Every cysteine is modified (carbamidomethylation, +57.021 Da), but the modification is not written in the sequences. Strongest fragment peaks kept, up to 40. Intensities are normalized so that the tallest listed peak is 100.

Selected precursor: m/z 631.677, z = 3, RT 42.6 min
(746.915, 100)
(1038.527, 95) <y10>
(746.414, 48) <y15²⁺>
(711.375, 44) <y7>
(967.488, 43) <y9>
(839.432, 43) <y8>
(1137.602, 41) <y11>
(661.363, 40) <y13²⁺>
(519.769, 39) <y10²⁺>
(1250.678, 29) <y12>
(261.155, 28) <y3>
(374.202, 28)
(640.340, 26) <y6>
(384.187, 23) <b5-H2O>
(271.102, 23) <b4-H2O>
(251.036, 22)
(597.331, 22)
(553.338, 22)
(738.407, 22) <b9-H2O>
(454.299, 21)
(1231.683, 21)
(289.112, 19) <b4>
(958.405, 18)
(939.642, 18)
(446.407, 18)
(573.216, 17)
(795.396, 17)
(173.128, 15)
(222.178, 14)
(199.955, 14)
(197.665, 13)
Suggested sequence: SGSGLGLALVAQQAELHGGK (confidence 0.99)
Modified residues: none | Calculated monoisotopic mass: 1892.0116 Da | Share of listed intensity explained: 60% | Bonds covered: 11 of 19 | Stretches of unproven order: S1-G4, G6-L7, E15-H17, G18-K20

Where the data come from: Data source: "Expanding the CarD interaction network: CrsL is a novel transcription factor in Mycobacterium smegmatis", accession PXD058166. Source organism: Mycolicibacterium smegmatis. The sample: material: cells; genotype: wild type (untagged); time: stationary phase (24 h); medium: Middlebrook 7H9 with 0.2% glycerol and 0.05% Tween 80; extract: anti-FLAG immunoprecipitation eluate. Digestion: trypsin. Instrument: Orbitrap Fusion Lumos, HCD.